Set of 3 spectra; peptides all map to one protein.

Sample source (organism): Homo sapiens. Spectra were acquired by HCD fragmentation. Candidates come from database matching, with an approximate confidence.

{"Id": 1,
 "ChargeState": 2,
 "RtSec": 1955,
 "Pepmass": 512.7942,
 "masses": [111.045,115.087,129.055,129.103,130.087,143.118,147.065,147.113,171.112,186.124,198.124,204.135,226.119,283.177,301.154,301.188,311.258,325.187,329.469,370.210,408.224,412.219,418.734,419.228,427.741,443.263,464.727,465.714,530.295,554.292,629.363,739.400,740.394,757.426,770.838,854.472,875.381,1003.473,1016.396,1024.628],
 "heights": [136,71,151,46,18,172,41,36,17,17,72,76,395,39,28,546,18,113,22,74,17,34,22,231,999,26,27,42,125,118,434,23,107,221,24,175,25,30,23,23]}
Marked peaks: y1+ +K (147.113), y2+ +G (204.135), y3+ +P (301.188), y5+ +TQ (530.295), y6+ +V (629.363), y7+ +Q (757.426), y8+ +P (854.472), y8++ (427.741), b2+ +GL (171.112), y1-H2O+ (129.103), y1-NH3+ (130.087), y2-H2O+ (186.124), y3-H2O+ (283.177), y4-NH3+ (412.219), y7-NH3+ (740.394), y7-H2O++ (370.210), y8-H2O++ (418.734), y8-NH3++ (419.228), a2+ (143.118), internal-PQ-CO (198.124), internal-PQ (226.119), internal-PQV (325.187), internal-PQVTQ (554.292)
Best match: GLPQVTQPGK (0.99)

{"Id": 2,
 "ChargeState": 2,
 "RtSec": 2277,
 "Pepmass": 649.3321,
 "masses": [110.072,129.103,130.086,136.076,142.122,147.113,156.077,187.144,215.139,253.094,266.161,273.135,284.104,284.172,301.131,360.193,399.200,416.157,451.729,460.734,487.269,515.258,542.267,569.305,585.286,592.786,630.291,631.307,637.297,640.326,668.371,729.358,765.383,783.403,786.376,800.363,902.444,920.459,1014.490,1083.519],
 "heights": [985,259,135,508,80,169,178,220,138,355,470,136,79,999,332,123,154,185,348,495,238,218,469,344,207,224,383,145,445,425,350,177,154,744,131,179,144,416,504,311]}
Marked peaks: y1+ +K (147.113), y2+ +H (284.172), y3+ +N(deam) (399.200), y5+ +GL (569.305), y6+ +V (668.371), y7+ +D (783.403), y8+ +H (920.459), y8++ (460.734), y9+ +Y (1083.519), y9++ (542.267), y10++ +T (592.786), b2+ +LT (215.139), b4+ +YH (515.258), b5+ +D (630.291), b6+ +V (729.358), b7+ +G (786.376), b9+ +LN(deam) (1014.490), y1-H2O+ (129.103), y1-NH3+ (130.086), y2-H2O+ (266.161), y7-H2O+ (765.383), y8-H2O+ (902.444), y8-H2O++ (451.729), b3-H2O+ (360.193), a2+ (187.144), a4+ (487.269), precursor-H2O++ (640.326), internal-HD (253.094), internal-YH-CO (273.135), internal-YH (301.131), internal-YHD (416.157), immonium H (110.072), immonium Y (136.076)
Best match: LTYHDVGLN(deam)HK (0.99)

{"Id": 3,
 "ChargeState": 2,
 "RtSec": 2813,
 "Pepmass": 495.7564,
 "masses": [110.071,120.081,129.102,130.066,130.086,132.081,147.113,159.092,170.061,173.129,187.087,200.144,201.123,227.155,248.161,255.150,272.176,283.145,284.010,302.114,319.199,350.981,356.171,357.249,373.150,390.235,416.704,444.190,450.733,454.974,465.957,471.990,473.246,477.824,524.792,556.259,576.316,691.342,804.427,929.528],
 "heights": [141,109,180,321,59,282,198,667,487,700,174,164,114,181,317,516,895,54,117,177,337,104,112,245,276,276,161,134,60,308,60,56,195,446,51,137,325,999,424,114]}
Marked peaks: y1+ +K (147.113), y2+ +T (248.161), y3+ +A (319.199), y4+ +A (390.235), y5+ +W (576.316), y6+ +D (691.342), y7+ +I (804.427), y1-H2O+ (129.102), y1-NH3+ (130.086), a2+ (272.176), internal-DW (302.114), internal-DWA (373.150), internal-DWAA (444.190), immonium W (159.092)
Best match: WIDWAATK (0.99)

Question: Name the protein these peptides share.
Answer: Protein NDRG4 (NDRG4, Q9ULP0).

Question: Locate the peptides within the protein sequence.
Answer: LTYHDVGLNHK (34-44), WIDWAATK (146-153), GLPQVTQPGK (265-274).

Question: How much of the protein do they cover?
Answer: 29 of 352 residues, which is 8%.